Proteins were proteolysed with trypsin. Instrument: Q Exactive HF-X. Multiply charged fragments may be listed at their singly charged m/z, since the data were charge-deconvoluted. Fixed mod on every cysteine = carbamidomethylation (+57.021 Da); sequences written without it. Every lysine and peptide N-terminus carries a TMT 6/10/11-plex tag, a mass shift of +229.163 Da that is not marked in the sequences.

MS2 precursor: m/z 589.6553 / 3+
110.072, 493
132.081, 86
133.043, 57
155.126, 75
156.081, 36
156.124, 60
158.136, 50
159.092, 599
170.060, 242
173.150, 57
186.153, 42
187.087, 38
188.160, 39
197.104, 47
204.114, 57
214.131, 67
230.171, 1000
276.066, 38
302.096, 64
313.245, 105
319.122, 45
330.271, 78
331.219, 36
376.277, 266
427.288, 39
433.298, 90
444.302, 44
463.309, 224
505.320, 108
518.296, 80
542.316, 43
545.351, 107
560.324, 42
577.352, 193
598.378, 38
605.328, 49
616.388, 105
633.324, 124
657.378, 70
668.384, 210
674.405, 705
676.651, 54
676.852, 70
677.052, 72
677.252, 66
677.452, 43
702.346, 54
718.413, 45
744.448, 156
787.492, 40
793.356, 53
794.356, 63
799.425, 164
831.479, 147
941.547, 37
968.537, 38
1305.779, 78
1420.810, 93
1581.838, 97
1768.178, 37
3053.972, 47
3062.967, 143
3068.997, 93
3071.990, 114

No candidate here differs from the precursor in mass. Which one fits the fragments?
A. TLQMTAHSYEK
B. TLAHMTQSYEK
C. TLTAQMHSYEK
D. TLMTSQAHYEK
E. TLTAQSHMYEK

Option E.

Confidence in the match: 99%
Peaks accounted for: 110.072 -> immonium H; 230.171 -> whole tag; 331.219 -> b1; 376.277 -> y1; 444.302 -> b2; 505.320 -> y2; 545.351 -> b3; 598.378 -> b4-H2O; 616.388 -> b4; 668.384 -> y3; 744.448 -> b5; 799.425 -> y4; 831.479 -> b6; 968.537 -> b7